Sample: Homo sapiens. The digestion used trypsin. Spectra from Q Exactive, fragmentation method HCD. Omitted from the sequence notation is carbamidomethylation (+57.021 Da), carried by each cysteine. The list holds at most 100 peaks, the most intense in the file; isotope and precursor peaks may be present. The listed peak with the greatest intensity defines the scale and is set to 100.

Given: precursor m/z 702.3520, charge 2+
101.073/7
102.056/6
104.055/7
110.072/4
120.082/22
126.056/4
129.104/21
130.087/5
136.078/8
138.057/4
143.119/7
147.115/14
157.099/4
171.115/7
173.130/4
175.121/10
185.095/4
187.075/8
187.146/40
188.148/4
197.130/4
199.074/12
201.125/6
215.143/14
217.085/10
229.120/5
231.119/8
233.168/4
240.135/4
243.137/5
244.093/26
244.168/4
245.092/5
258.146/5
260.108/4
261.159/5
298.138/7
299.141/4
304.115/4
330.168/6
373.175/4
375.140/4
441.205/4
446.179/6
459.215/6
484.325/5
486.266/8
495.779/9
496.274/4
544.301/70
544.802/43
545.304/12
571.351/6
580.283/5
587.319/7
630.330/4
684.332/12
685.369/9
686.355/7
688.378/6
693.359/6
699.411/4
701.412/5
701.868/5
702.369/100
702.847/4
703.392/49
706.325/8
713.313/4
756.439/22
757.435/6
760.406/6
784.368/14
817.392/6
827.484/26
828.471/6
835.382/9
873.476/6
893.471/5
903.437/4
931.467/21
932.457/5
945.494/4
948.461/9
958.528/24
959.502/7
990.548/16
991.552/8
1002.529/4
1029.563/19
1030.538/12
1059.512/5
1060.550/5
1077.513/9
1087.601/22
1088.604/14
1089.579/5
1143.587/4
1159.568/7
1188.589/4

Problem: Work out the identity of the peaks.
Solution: 175.121 is y1+ +R; 484.325 is y4+ +PVL; 571.351 is y5+ +S; 699.411 is y6+ +Q; 756.439 is y7+ +G; 827.484 is y8+ +A; 958.528 is y9+ +M; 1029.563 is y10+ +A; 187.075 is b2+ +DA; 244.093 is b3+ +G; 375.140 is b4+ +M; 446.179 is b5+ +A; 1143.587 is y11-NH3+; 101.073 is imm. Q; 104.055 is imm. M

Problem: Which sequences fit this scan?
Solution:
- DAGMAMAGQSPVLR (0.99)